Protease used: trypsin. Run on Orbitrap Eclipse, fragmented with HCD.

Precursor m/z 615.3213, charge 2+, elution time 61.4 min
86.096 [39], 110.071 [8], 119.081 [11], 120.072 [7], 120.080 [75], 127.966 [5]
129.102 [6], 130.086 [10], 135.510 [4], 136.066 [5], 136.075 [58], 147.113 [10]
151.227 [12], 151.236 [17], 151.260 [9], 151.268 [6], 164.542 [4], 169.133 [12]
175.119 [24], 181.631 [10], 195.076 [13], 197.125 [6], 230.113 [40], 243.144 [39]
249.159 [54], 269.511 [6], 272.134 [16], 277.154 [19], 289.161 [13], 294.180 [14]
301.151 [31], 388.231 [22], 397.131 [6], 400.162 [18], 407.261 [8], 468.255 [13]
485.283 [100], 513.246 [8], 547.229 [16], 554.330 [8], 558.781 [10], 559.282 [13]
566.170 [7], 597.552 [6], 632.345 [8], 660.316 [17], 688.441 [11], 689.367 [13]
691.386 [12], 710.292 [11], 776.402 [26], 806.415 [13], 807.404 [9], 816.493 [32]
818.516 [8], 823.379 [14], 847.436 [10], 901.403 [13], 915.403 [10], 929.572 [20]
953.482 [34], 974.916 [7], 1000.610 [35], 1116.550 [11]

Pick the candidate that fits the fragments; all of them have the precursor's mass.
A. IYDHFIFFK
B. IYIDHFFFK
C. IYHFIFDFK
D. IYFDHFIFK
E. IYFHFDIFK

D (IYFDHFIFK). Matched b and y ions per candidate: 7 for A, 6 for B, 6 for C, 11 for D and 9 for E.

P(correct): 99%
Peak labels: 120.080 (imm F) | 136.075 (imm Y) | 249.159 (a2) | 86.096 (imm L/I) | 953.482 (y7) | 277.154 (b2) | 400.162 (int. FDH) | 547.229 (int. FDHF) | 823.379 (b6) | 294.180 (y2) | 806.415 (y6) | 559.282 (y8(2+) M+1) | 691.386 (y5) | 1116.550 (y8) | 147.113 (y1) | 558.781 (y8(2+)) | 130.086 (y1-NH3) | 513.246 (int. DHFI) | 554.330 (y4) | 110.071 (imm H) | 407.261 (y3) | 129.102 (y1-H2O)
Likely co-fragmented peptide: TQALGAISSLIR/2 at m/z 615.36, with 175.119 (y1) | 230.113 (b2) | 301.151 (b3) | 816.493 (y8) | 929.572 (y9) | 1000.610 (y10)